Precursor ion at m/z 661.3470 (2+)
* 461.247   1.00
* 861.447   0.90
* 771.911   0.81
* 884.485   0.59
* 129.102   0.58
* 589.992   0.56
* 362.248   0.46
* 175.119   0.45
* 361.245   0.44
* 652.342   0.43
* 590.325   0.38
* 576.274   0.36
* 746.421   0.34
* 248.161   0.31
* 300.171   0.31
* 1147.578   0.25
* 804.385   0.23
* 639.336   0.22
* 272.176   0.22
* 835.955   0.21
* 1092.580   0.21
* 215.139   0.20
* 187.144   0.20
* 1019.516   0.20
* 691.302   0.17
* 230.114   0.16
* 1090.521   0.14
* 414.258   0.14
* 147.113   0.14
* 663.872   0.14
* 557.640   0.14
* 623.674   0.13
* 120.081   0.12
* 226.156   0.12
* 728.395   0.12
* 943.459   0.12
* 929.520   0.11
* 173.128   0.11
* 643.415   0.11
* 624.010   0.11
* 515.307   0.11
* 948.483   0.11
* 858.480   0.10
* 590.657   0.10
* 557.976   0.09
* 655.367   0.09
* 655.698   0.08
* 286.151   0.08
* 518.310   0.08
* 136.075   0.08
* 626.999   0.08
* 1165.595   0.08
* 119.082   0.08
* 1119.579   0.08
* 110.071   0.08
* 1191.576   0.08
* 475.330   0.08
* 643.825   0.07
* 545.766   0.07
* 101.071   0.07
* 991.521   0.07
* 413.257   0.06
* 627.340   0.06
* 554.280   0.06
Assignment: LTFRLDDSAQR
Assignment confidence: very high
Modifications: none
Elemental formula: C56H92N18O19
Calculated mass: 1320.6786 Da
Precursor mass error: +0.6 ppm
Cleavages seen: 8 of 10
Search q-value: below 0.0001
Taxon: Akkermansia muciniphila
Measured neutral mass: 1320.679 Da
Order not fixed by the main ion series: L1-T2, F3-R4
Peak annotations: [(175.12, "y1 +R"), (461.25, "y4 +SAQ"), (576.27, "y5 +D"), (691.30, "y6 +D"), (804.39, "y7 +L"), (554.28, "y9^2 +FR"), (215.14, "b2 +LT"), (518.31, "b4 +FR"), (746.42, "b6 +LD"), (861.45, "b7 +D"), (948.48, "b8 +S"), (1019.52, "b9 +A"), (1147.58, "b10 +Q"), (286.15, "y2-NH3"), (943.46, "y8-NH3"), (1090.52, "y9-NH3"), (545.77, "y9-NH3^2"), (1191.58, "y10-NH3"), (187.14, "a2"), (991.52, "a9"), (1119.58, "a10"), (652.34, "precursor-H2O^2"), (101.07, "immonium Q"), (120.08, "immonium F")]

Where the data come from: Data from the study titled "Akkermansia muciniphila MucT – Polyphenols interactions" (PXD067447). Sample organism: Akkermansia muciniphila ATCC BAA-835. Sample conditions: strain: MucT (ATCC BAA-835); material: cells; medium: basal medium; treatment: vehicle control; time: 12 h. Protein digestion was performed with trypsin. Data were collected with HCD fragmentation on Orbitrap Exploris 480.